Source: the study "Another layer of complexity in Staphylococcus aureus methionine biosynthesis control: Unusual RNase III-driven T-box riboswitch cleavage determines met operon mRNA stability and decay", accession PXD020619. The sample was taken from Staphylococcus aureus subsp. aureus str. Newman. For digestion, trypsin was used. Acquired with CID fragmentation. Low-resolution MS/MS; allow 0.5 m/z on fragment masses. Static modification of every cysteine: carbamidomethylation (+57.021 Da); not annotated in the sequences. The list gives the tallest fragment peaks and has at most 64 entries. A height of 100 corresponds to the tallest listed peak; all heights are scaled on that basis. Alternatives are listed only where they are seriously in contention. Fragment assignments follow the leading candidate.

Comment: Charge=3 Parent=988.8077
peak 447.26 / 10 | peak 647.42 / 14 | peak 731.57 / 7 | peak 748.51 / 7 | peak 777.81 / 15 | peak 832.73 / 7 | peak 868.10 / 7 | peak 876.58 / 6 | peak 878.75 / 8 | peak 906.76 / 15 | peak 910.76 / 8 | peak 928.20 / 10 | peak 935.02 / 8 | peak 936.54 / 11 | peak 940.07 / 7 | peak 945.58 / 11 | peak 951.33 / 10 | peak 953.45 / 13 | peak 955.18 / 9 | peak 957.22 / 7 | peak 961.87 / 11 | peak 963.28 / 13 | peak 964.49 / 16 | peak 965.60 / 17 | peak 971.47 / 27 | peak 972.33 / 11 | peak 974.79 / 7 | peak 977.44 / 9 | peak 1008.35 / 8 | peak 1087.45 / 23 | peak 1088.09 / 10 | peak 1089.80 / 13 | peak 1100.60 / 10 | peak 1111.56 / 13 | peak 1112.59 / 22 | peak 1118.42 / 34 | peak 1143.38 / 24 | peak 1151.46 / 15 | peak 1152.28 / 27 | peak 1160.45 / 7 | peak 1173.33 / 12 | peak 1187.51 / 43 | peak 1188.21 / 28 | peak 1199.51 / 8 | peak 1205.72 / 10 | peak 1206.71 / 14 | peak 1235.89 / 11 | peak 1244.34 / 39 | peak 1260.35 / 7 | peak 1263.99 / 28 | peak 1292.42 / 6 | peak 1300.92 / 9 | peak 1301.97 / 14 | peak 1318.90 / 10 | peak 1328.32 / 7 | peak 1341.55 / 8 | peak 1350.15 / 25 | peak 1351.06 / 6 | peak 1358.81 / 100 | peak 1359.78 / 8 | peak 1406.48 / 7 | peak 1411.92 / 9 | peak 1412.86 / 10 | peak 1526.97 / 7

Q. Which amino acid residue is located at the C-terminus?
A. K = lysine.

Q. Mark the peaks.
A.
447.26,y3 +YEK[+8.0142]
647.42,y5 +SL
748.51,y6 +T
964.49,y8 +SE
1111.56,y9 +F
1411.92,y11 +NW
1087.45,y17^2
1151.46,y18^2 +E
1187.51,y19^2 +A
1300.92,y21^2 +DL
868.10,y21^3
951.33,y23^3 +K[+8.0142]N
777.81,b13^2
1341.55,b22^2

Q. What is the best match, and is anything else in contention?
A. LK[+8.0142]NDLAEFNTHFDNWFSETSLYEK[+8.0142] 99%

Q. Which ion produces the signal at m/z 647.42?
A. The peak at m/z 647.42 comes from y5, that is, the last 5 residues (SLYEK), charge 1+.

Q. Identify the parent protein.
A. Arginine--tRNA ligase (argS, A6QER9), residues 244 to 267.

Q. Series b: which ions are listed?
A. b13 and b22.